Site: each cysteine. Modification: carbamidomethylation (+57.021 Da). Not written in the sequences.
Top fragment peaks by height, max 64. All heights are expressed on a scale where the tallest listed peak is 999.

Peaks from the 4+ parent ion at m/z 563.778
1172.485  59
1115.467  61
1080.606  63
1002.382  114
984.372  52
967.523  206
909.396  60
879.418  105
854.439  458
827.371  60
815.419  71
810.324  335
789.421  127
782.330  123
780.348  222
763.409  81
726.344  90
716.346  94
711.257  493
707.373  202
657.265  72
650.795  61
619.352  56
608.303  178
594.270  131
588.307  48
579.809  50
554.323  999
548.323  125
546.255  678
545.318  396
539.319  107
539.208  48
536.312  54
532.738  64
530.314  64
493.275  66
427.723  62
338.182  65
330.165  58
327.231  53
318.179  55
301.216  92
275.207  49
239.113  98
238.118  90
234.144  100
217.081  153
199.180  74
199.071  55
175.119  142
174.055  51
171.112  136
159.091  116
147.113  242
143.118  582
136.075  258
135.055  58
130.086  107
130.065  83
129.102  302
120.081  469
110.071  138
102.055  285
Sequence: AVTHVGM(ox)DESEIIFVDW(diox)KK
ID confidence: 0.80
Close rivals: AVTH(ox)VGMDESEIIFVDW(diox)KK [0.10]
The fragments leave the site open.
Precursor neutral mass: 2251.083 Da
Annotated peaks for the leading candidate: y1 147.113 | y2 275.207 | y3 493.275 | y4 608.303 | y5 707.373 | y6 854.439 | y6²⁺ 427.723 | y7 967.523 | y8 1080.606 | b2 171.112 | b8 827.371 | b11 1172.485 | y1-H2O 129.102 | y1-NH3 130.086 | a2 143.118 | internal SEI 330.165 | internal VTH 338.182 | E immonium 102.055 | H immonium 110.071 | F immonium 120.081 | W immonium 159.091

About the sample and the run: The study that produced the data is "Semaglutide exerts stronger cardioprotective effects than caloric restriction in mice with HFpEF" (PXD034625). Source species: Mus musculus. Sample conditions: material: blood plasma. Proteins were digested with trypsin. Fragmented using HCD.